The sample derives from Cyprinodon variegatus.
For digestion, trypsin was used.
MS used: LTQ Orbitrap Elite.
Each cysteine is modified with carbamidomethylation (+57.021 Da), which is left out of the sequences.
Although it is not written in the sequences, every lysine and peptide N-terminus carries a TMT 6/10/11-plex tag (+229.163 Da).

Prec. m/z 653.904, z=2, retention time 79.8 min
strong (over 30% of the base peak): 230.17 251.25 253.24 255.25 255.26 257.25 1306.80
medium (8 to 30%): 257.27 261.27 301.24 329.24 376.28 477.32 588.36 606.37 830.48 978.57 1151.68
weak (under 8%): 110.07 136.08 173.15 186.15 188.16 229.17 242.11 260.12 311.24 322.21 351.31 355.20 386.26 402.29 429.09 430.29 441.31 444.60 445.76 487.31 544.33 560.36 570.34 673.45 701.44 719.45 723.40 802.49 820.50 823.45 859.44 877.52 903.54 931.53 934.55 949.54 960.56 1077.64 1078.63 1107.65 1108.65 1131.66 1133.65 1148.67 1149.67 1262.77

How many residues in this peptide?
A total of 8 residues.

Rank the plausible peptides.
VTGTLETK 0.99

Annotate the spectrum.
m/z 376.28: y1
m/z 477.32: y2
m/z 606.37: y3
m/z 719.45: y4
m/z 820.50: y5
m/z 877.52: y6
m/z 978.57: y7
m/z 329.24: b1
m/z 430.29: b2
m/z 487.31: b3
m/z 588.36: b4
m/z 701.44: b5
m/z 830.48: b6
m/z 931.53: b7
m/z 802.49: y5-H2O
m/z 960.56: y7-H2O
m/z 570.34: b4-H2O
m/z 301.24: a1
m/z 402.29: a2
m/z 560.36: a4
m/z 673.45: a5
m/z 903.54: a7
m/z 1306.80: prec
m/z 242.11: int TGT-H2O
m/z 260.12: int TGT
m/z 230.17: tag ion

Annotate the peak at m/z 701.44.
m/z 701.44 represents b5, namely the first 5 residues (VTGTL), charge 1+.